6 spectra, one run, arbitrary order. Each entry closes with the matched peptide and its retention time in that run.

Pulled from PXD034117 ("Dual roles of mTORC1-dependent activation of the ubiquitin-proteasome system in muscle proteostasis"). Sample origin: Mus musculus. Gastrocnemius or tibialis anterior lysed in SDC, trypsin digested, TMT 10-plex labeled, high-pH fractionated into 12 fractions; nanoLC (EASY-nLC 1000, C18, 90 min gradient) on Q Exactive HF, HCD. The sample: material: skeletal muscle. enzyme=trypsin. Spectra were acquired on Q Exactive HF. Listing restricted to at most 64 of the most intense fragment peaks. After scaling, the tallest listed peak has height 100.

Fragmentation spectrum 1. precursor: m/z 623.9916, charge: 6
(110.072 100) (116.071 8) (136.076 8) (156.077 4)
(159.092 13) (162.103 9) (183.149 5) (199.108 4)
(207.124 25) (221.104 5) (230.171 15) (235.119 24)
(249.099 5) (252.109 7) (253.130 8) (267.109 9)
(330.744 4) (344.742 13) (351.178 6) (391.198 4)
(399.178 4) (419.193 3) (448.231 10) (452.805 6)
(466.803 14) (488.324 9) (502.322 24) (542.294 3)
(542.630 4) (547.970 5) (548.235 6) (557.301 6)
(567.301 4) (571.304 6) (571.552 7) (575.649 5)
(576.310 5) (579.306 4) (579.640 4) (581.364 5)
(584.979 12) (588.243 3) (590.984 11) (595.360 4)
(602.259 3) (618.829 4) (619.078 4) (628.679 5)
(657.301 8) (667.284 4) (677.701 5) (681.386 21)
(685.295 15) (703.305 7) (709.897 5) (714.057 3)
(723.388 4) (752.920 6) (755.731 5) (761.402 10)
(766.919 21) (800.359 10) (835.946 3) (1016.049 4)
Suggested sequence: (tmt)-TK(tmt)PFAWGDGNHTLFHNPHVNPLPTGYEHP
Confidence in the match: 99%
Peak assignments:
m/z 116.071: y1
m/z 253.130: y2
m/z 602.259: y5
m/z 703.305: y6
m/z 800.359: y7
m/z 344.742: b2^2
m/z 466.803: b4^2
m/z 502.322: b5^2
m/z 595.360: b6^2
m/z 681.386: b8^2
m/z 709.897: b9^2
m/z 766.919: b10^2
m/z 557.301: b11^3
m/z 590.984: b12^3
m/z 628.679: b13^3
m/z 1016.049: b14^2
m/z 677.701: b14^3
m/z 723.388: b15^3
m/z 761.402: b16^3
m/z 235.119: y2-H2O
m/z 685.295: y6-H2O
m/z 199.108: int(PT)
m/z 249.099: int(EH-H2O)
m/z 252.109: int(NH)
m/z 267.109: int(EH)
m/z 351.178: int(HVN)
m/z 399.178: int(FHN)
m/z 419.193: int(PTGY)
m/z 448.231: int(NPHV)
m/z 548.235: int(PTGYE)
m/z 110.072: Imm-H
m/z 136.076: Imm-Y
m/z 159.092: Imm-W
m/z 230.171: whole tag
Recorded at 55.2 min

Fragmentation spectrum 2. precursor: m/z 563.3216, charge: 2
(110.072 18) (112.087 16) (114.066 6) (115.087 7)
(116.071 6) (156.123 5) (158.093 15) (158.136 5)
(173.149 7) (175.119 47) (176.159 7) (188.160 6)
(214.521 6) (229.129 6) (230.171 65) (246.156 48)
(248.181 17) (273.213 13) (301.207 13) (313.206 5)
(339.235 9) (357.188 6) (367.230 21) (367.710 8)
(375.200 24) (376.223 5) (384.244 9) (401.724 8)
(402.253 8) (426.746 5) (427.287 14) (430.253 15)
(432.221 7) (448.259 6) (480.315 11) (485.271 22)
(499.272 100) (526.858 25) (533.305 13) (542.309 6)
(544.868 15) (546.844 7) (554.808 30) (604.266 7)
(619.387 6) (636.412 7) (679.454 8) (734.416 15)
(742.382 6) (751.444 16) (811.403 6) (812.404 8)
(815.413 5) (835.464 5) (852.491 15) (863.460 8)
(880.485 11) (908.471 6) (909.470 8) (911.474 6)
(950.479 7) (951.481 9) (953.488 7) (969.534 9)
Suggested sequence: (tmt)-HLRDEAR
Confidence in the match: 99%
Peak assignments:
m/z 175.119: y1
m/z 246.156: y2
m/z 375.200: y3
m/z 367.230: b1
m/z 480.315: b2
m/z 636.412: b3
m/z 751.444: b4
m/z 376.223: b4^2
m/z 880.485: b5
m/z 158.093: y1-NH3
m/z 229.129: y2-NH3
m/z 357.188: y3-H2O
m/z 742.382: y6-NH3
m/z 619.387: b3-NH3
m/z 734.416: b4-NH3
m/z 367.710: b4-NH3^2
m/z 863.460: b5-NH3
m/z 339.235: a1
m/z 852.491: a5
m/z 554.808: parent-NH3^2
m/z 110.072: Imm-H
m/z 112.087: Imm-R-NH3
m/z 230.171: whole tag
Recorded at 12.3 min

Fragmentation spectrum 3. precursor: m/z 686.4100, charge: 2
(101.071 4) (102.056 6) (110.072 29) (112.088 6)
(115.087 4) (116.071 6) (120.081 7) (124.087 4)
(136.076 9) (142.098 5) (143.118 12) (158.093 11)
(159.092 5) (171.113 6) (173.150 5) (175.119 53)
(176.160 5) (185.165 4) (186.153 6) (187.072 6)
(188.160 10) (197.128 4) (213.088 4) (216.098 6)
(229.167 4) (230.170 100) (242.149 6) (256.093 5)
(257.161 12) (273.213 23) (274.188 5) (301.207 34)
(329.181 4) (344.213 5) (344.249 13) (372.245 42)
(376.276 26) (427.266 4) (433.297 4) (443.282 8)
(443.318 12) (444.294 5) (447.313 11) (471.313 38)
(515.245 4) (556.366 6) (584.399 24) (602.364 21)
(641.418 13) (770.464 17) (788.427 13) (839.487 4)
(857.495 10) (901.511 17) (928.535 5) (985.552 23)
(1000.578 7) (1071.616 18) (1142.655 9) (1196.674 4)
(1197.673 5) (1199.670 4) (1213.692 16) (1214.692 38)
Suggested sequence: (tmt)-AAVLGESAGLVR
Confidence in the match: 90%
Peak assignments:
m/z 175.119: y1
m/z 274.188: y2
m/z 444.294: y4
m/z 602.364: y6
m/z 788.427: y8
m/z 901.511: y9
m/z 1000.578: y10
m/z 1071.616: y11
m/z 301.207: b1
m/z 372.245: b2
m/z 471.313: b3
m/z 584.399: b4
m/z 641.418: b5
m/z 770.464: b6
m/z 857.495: b7
m/z 928.535: b8
m/z 985.552: b9
m/z 158.093: y1-NH3
m/z 257.161: y2-NH3
m/z 427.266: y4-NH3
m/z 839.487: b7-H2O
m/z 273.213: a1
m/z 344.249: a2
m/z 443.318: a3
m/z 143.118: int(AV-CO)
m/z 171.113: int(AV)
m/z 187.072: int(GE)
m/z 216.098: int(SAG)
m/z 242.149: int(AGL)
m/z 329.181: int(SAGL)
m/z 102.056: Imm-E
m/z 112.088: Imm-R-NH3
m/z 230.170: whole tag
Recorded at 55.3 min

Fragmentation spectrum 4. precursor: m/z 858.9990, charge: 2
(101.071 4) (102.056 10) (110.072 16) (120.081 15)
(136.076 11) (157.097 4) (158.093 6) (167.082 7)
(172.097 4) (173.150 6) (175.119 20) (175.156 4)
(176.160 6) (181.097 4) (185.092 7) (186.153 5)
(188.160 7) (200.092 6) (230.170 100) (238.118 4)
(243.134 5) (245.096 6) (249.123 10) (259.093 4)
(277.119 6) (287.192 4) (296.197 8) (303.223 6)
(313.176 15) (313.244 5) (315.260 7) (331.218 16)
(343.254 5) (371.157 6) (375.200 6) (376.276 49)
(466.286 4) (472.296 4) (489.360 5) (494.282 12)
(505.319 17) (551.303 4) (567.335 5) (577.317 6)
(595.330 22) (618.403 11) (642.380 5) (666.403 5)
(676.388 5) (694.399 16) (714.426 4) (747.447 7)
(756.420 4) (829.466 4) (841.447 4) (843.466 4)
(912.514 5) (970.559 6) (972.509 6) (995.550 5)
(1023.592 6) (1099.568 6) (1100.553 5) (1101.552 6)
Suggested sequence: (tmt)-TYTVYLELEK(tmt)
Confidence in the match: 99%
Peak assignments:
m/z 376.276: y1
m/z 505.319: y2
m/z 618.403: y3
m/z 747.447: y4
m/z 1023.592: y6
m/z 331.218: b1
m/z 494.282: b2
m/z 595.330: b3
m/z 694.399: b4
m/z 577.317: b3-H2O
m/z 676.388: b4-H2O
m/z 303.223: a1
m/z 466.286: a2
m/z 567.335: a3
m/z 666.403: a4
m/z 102.056: Imm-E
m/z 136.076: Imm-Y
m/z 230.170: whole tag
Probably mixed in: (tmt)-IEELEEEIEAER, charge 2, m/z 859.44; its peaks: y1 175.119, y3 375.200, b2 472.296, b4 714.426, b5 843.466, b6 972.509, b7 1101.552
Recorded at 71.7 min

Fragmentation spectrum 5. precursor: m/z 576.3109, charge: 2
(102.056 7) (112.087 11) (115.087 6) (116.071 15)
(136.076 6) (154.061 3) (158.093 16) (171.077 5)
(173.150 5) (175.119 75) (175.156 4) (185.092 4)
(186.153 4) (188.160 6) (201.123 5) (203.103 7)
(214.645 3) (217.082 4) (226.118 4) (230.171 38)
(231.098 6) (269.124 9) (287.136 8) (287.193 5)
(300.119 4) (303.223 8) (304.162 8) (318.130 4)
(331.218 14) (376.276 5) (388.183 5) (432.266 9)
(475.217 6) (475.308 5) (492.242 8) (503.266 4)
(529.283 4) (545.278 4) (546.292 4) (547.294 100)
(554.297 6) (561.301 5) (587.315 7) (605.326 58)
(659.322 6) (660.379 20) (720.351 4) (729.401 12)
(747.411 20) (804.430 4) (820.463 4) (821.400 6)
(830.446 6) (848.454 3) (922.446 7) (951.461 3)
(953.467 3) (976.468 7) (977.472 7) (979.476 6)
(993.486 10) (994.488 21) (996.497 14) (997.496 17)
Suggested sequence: (tmt)-TTDISTER
Confidence in the match: 99%
Peak assignments:
m/z 175.119: y1
m/z 304.162: y2
m/z 492.242: y4
m/z 605.326: y5
m/z 720.351: y6
m/z 821.400: y7
m/z 331.218: b1
m/z 432.266: b2
m/z 547.294: b3
m/z 660.379: b4
m/z 747.411: b5
m/z 848.454: b6
m/z 158.093: y1-NH3
m/z 287.136: y2-NH3
m/z 388.183: y3-NH3
m/z 475.217: y4-NH3
m/z 587.315: y5-H2O
m/z 529.283: b3-H2O
m/z 729.401: b5-H2O
m/z 830.446: b6-H2O
m/z 303.223: a1
m/z 820.463: a6
m/z 201.123: int(IS)
m/z 203.103: int(TE-CO)
m/z 217.082: int(TD)
m/z 231.098: int(TE)
m/z 300.119: int(STE-H2O)
m/z 318.130: int(STE)
m/z 102.056: Imm-E
m/z 112.087: Imm-R-NH3
m/z 230.171: whole tag
Recorded at 21.6 min

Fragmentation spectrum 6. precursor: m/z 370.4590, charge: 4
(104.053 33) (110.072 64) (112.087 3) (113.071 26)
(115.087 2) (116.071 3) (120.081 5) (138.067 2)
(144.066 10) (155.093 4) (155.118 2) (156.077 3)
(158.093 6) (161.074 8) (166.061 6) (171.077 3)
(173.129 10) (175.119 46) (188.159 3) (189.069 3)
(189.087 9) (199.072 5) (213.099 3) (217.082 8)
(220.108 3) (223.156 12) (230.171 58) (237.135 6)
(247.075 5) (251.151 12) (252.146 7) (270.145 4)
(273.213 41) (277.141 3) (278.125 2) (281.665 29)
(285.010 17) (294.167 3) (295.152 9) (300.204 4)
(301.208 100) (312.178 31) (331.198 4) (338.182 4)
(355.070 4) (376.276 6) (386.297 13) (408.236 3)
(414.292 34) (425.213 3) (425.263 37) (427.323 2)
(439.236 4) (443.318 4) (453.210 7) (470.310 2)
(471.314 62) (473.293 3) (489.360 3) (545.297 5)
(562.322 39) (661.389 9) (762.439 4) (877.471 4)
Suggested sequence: (tmt)-ALGMDTVHIHR
Confidence in the match: 99%
Peak assignments:
m/z 175.119: y1
m/z 312.178: y2
m/z 425.263: y3
m/z 562.322: y4
m/z 281.665: y4^2
m/z 661.389: y5
m/z 331.198: y5^2
m/z 762.439: y6
m/z 877.471: y7
m/z 439.236: y7^2
m/z 301.208: b1
m/z 414.292: b2
m/z 471.314: b3
m/z 158.093: y1-NH3
m/z 294.167: y2-H2O
m/z 295.152: y2-NH3
m/z 408.236: y3-NH3
m/z 545.297: y4-NH3
m/z 273.213: a1
m/z 386.297: a2
m/z 443.318: a3
m/z 161.074: int(GM-CO)
m/z 189.069: int(GM)
m/z 189.087: int(DT-CO)
m/z 199.072: int(DT-H2O)
m/z 217.082: int(DT)
m/z 223.156: int(HI-CO)
m/z 237.135: int(VH)
m/z 247.075: int(MD)
m/z 251.151: int(HI)
m/z 338.182: int(TVH)
m/z 453.210: int(DTVH)
m/z 104.053: Imm-M
m/z 110.072: Imm-H
m/z 112.087: Imm-R-NH3
m/z 230.171: whole tag
Recorded at 33.4 min